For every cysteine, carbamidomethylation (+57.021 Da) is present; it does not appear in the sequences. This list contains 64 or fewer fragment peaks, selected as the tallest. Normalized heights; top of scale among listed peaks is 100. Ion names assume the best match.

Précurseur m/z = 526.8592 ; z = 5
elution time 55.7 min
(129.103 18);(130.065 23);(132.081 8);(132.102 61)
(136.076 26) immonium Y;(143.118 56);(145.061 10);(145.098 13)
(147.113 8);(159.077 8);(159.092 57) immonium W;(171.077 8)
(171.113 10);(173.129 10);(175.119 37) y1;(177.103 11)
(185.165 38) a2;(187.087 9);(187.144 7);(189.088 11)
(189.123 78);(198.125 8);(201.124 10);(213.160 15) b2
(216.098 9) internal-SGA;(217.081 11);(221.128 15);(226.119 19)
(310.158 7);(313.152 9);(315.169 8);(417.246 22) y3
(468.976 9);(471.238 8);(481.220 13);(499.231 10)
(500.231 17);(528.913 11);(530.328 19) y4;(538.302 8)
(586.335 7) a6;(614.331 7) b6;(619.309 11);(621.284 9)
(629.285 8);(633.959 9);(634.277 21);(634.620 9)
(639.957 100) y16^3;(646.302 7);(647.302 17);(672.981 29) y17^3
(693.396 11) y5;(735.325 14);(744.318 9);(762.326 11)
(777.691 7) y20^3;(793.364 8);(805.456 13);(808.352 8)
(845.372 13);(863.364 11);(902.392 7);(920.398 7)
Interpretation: VLSGAWVGFEHAGFQGQQYILER with a potassium ion in place of a proton (+37.956 Da); the site is not settled
Probability: 0.40
Alternatives: other [0.60]

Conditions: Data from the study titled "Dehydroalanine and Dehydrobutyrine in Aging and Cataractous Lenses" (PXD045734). The biological material was derived from Homo sapiens. Enzyme: trypsin. These are HCD spectra acquired on Q Exactive.